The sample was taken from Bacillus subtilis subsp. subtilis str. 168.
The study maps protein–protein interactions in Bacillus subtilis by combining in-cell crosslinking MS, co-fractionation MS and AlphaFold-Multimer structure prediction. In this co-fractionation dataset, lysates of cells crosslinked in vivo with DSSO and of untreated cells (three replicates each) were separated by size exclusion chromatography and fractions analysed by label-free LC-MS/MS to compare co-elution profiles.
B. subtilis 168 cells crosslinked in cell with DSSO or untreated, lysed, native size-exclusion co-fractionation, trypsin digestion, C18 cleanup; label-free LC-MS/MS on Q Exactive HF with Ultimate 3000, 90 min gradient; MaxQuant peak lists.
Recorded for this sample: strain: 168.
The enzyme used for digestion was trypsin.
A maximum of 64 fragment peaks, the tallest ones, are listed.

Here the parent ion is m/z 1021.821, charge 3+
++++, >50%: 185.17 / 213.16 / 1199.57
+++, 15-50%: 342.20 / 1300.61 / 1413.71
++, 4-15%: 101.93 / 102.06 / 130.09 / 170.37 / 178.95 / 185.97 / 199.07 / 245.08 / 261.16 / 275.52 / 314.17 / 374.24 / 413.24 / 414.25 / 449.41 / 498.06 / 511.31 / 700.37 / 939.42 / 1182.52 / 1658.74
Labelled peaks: y10 (1199.57), a2 (185.17), b2 (213.16), y11 (1300.61), y12 (1413.71), b3 (342.20), int. DE (245.08), y4 (511.31), b4 (413.24), y2 (261.16), int. LEA (314.17), y1-NH3 (130.09), b7 (700.37), E immonium (102.06), y3 (374.24)
Proposed sequence: VLEAMGVDYIDESEVLTPADEEFHLNK - probable, 90%
Elemental formula: C135H207N31O48S
Calculated mass: 3062.4430 Da
Intensity explained: 84%
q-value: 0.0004
Source protein: Pyridoxal 5'-phosphate synthase subunit PdxS (pdxS, P37527)
Observed mass: 3062.441 Da
Stretches of unproven order: V1-L2, M5-V7, D8-V15, P18-F23, N26-K27